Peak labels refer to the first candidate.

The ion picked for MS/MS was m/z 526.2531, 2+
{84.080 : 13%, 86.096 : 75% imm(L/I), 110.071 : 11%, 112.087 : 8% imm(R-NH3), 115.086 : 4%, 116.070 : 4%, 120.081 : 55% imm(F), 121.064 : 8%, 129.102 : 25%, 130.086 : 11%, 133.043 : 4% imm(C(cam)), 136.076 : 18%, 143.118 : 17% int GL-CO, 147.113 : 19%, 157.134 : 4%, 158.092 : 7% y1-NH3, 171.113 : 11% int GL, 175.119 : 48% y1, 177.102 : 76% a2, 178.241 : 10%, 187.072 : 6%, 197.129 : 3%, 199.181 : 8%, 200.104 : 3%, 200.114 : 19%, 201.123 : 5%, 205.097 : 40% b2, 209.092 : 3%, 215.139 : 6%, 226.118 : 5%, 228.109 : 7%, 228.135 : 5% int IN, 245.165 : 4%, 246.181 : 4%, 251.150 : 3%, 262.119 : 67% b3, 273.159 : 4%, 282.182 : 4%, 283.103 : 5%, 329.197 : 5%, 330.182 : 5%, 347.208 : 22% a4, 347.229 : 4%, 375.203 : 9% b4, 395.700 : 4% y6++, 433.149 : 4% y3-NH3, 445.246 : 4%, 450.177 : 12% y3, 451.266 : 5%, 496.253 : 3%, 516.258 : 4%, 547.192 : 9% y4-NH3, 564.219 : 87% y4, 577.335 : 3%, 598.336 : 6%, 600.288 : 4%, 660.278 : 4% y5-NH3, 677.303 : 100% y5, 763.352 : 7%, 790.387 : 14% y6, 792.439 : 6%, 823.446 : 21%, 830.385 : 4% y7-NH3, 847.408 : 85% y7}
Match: GFGLINC(+57.02)DR
ID confidence: 99%
Modifications: carbamidomethylation on C7
Elemental formula: C44H70N14O14S
Explained intensity: 72%
Cleavages seen: 6 of 8
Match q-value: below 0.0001
Precursor neutral mass: 1050.492 Da
Order not shown by the fragments: G1-F2, C7-D8

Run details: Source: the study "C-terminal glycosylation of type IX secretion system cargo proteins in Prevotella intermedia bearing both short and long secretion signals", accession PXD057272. Sample origin: Prevotella intermedia ATCC 25611 = DSM 20706. Protein cleavage by trypsin. Instrument used: Orbitrap Fusion Lumos.